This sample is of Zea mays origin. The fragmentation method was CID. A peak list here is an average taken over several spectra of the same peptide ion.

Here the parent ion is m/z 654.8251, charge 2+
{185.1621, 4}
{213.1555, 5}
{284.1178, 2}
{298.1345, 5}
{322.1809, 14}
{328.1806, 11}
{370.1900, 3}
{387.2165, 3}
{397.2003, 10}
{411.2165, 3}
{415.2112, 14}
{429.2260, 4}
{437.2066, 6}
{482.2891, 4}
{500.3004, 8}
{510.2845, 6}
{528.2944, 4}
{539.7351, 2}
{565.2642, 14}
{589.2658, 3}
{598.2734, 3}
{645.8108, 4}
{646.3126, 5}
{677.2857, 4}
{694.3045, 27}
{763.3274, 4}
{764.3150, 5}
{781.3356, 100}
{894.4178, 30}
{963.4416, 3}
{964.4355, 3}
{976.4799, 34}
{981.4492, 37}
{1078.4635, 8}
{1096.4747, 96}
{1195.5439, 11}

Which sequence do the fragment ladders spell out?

For the precursor at m/z 654.8251 in charge state 2+, the neutral mass is 1307.636 Da.

y series (read from the C-terminus; start 19.018, water plus a proton):
y2 322.1809: +303.1631 = a mass that would fit F + R
y3 437.2066: +115.0257 = D
y4 565.2642: +128.0576 = Q
y5 694.3045: +129.0403 = E
y6 781.3356: +87.0311 = S
y7 894.4178: +113.0822 = L/I
y8 981.4492: +87.0314 = S
y9 1096.4747: +115.0255 = D
y10 1195.5439: +99.0692 = V
End of the y ladder to MH+: 113.10 = L/I

b ions read from the N-terminal end; the starting point is a proton (1.007):
b2 213.1555: +212.1482 = a mass that would fit L/I + V
b3 328.1806: +115.0251 = D
b4 415.2112: +87.0306 = S
b5 528.2944: +113.0832 = L/I

From these steps alone: LVDSLSEQD[303.1631 Da]. Mass does not tell L from I, so L stands for either.

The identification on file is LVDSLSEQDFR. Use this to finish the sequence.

303.1631 Da is FR, whose residues add up to 303.170.
Peptide mass: 1307.636 Da (calculated).

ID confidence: secure
Interpreted peaks: y2 (322.1809); y3 (437.2066); y4 (565.2642); y5 (694.3045); y6 (781.3356); y7 (894.4178); y8 (981.4492); y9 (1096.4747); y10 (1195.5439); y10 2+ (598.2734); b2 (213.1555); b3 (328.1806); b4 (415.2112); b5 (528.2944); y6-H2O (763.3274); y6-NH3 (764.3150); y8-H2O (963.4416); y9-H2O (1078.4635); y9-H2O 2+ (539.7351); y10-H2O 2+ (589.2658); b4-H2O (397.2003); b5-H2O (510.2845); a2 (185.1621); a4 (387.2165); a5 (500.3004); p-H2O 2+ (645.8108); p-H2O 2+ 13C (646.3126); y8-H2O 13C (964.4355)